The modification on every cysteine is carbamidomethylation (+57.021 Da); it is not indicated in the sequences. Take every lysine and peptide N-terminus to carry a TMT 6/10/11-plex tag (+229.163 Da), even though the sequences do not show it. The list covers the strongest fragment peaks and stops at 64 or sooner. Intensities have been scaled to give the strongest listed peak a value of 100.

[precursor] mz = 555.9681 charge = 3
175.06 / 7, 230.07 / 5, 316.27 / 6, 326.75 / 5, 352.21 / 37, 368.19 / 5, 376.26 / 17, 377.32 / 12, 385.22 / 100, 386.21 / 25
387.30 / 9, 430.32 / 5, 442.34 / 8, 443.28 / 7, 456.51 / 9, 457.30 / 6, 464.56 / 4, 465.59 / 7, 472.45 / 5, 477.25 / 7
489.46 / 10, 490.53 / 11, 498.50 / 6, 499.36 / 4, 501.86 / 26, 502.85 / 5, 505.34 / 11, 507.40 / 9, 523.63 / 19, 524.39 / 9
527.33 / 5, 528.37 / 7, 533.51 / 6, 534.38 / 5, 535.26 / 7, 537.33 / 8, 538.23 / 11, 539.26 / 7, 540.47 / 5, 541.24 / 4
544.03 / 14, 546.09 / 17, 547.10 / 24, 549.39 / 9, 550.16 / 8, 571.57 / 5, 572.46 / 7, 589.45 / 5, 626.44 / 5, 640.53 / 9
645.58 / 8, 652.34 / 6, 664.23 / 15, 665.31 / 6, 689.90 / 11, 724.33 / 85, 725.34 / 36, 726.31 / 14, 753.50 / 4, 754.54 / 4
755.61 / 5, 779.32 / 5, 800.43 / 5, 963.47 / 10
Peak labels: 352.21 [b4^2+], 501.86 [b7^2+], 664.23 [y5], 689.90 [b10^2+], 963.47 [y8], 640.53 [b9^2+], 175.06 [y1], 665.31 [y5 isotope], 779.32 [y6]
What it could be: {"RMADALDNYVIR": "near certain"}
Modified residues: only the fixed ones; Monoisotopic mass: 1664.8871 Da; Error: -2.8 ppm; Matched intensity: 16%; Cleavages seen: 6 of 11; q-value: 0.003; From protein: Propionyl-CoA carboxylase alpha chain, mitochondrial (PCCA, P05165); Position in protein: 465-476

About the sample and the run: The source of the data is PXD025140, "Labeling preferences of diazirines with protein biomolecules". Taxonomy: Homo sapiens. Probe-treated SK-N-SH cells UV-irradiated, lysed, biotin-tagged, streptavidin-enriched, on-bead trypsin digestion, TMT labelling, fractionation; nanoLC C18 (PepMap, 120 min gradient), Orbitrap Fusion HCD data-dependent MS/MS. Experimental condition: strain: SK-N-SH; material: cells; extract: streptavidin enrichment of probe-labelled proteins, tryptic peptides; fraction: fraction 3. Cleaved with trypsin. The spectra come from Orbitrap Fusion, and fragmentation was by CID. Fragment m/z values are accurate only to about 0.5.